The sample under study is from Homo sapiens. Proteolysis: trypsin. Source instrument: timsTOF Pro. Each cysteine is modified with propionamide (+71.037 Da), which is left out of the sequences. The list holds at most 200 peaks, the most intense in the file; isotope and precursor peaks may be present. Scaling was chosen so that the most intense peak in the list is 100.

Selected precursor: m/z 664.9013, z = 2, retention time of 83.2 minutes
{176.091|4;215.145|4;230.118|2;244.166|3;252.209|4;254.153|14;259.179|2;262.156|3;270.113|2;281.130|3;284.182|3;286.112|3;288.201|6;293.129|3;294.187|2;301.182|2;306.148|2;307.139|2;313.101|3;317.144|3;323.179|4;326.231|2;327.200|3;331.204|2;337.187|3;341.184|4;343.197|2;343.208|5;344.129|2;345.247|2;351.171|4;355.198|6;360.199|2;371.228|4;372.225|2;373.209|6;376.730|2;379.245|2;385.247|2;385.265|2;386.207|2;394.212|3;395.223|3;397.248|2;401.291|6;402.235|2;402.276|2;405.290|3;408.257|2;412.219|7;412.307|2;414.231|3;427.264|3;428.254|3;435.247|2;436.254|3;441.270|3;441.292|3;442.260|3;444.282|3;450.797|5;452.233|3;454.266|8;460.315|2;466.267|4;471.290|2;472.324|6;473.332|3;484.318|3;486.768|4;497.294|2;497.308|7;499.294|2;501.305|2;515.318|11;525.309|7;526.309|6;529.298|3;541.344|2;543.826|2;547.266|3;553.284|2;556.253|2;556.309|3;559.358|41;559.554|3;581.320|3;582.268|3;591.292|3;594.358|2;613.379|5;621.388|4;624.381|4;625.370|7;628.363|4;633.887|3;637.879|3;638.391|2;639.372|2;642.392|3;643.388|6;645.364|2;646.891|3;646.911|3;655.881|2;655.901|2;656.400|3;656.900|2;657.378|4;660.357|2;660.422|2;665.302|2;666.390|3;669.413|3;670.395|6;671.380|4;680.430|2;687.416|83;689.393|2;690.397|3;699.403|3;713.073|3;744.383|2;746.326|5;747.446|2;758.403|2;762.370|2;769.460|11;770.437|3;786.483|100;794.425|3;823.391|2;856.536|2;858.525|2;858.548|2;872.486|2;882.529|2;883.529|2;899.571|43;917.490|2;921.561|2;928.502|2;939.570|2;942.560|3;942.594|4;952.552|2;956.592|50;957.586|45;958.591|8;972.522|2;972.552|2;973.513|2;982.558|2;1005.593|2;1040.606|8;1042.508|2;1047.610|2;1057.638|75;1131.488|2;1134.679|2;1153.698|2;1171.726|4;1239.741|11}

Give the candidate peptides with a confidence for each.
  MAAIRRASAILR | 95%

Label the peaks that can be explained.
288.201 y2 | 343.197 internal ASAI | 401.291 y3 | 472.324 y4 | 541.344 y5-H2O | 559.358 y5 | 613.379 y6-NH3 | 655.901 prec-H2O++ | 656.400 prec-NH3++ | 656.900 prec-NH3++ 13C | 699.403 b6 | 769.460 y7-NH3 | 770.437 b7 | 786.483 y7 | 928.502 b9 | 942.594 y8

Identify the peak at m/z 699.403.
The ion b6 accounts for m/z 699.403: the first 6 residues (MAAIRR), charge 1+.

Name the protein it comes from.
Large ribosomal subunit protein eL28 (RPL28, P46779), residues 108 to 119.

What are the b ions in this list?
b6, b7 and b9.

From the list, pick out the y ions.
y2, y3, y4, y5, y7 and y8.